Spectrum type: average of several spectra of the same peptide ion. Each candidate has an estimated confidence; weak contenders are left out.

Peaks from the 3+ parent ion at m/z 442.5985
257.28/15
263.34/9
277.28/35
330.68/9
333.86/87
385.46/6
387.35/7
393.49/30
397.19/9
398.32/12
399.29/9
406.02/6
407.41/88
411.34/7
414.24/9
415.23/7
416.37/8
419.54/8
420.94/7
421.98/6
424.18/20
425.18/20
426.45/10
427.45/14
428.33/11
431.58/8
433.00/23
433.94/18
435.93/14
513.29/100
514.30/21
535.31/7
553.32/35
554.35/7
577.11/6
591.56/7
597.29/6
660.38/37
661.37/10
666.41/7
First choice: [iTRAQ4plex]-GITHLFPIQR (fairly high)
Modified residues: an iTRAQ 4-plex tag on the N-terminus; Calculated monoisotopic mass: 1324.7737 Da; Backbone bonds with an ion: 3 of 9; Organism: Arabidopsis thaliana
Marked peaks: y4 513.29 | y4++ 257.28 | y5 660.38 | y5++ 330.68 | y6++ 387.35 | b4 553.32 | b4++ 277.28 | b5 666.41 | b5++ 333.86 | b6++ 407.41 | b4-H2O 535.31 | y3 or b3 416.37 | y4 M+1 514.30 | b4 M+1 554.35 | y5 M+1 661.37

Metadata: The biological source of the sample is Arabidopsis thaliana. Fragmentation used: CID. MS2 resolution: low (0.5 m/z tolerance).